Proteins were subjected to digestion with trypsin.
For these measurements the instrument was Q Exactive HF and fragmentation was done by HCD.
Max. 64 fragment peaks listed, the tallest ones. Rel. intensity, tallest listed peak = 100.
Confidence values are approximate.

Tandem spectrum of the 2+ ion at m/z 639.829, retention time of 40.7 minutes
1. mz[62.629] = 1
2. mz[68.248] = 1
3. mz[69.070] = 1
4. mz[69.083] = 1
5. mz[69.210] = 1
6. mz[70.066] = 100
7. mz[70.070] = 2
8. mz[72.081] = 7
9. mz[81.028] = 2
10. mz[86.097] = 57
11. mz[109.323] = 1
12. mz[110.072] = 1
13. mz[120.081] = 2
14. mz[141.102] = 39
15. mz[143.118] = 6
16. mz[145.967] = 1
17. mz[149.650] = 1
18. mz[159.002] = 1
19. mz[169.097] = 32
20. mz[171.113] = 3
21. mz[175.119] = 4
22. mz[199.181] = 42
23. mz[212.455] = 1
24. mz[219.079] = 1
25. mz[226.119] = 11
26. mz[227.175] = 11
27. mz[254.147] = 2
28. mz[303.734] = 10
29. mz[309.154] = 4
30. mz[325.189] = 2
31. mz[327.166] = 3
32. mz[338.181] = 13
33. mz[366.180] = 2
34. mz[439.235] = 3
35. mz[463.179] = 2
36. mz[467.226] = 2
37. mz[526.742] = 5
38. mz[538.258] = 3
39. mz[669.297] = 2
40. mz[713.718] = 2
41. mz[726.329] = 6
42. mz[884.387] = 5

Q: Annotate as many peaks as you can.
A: 175.119 (y1 +R); 338.181 (y2 +Y); 467.226 (y3 +E); 538.258 (y4 +A); 669.297 (y5 +M); 726.329 (y6 +G); 884.387 (y8 +GT); 526.742 (y10^2 +PA); 227.175 (b2 +II); 199.181 (a2); 141.102 (PA-28 internal); 169.097 (PA internal); 226.119 (PAG internal); 327.166 (PAGT internal); 70.066 (P immonium); 86.097 (L/I immonium)

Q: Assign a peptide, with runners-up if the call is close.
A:
* IIPAGTGMAEYR: 0.99

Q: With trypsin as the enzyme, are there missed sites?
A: None were missed.

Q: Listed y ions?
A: y1, y2, y3, y4, y5, y6, y8 and y10.

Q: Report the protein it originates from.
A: DNA-directed RNA polymerase subunit beta' (rpoC, A0A3F3H2A3), residues 1173 to 1184.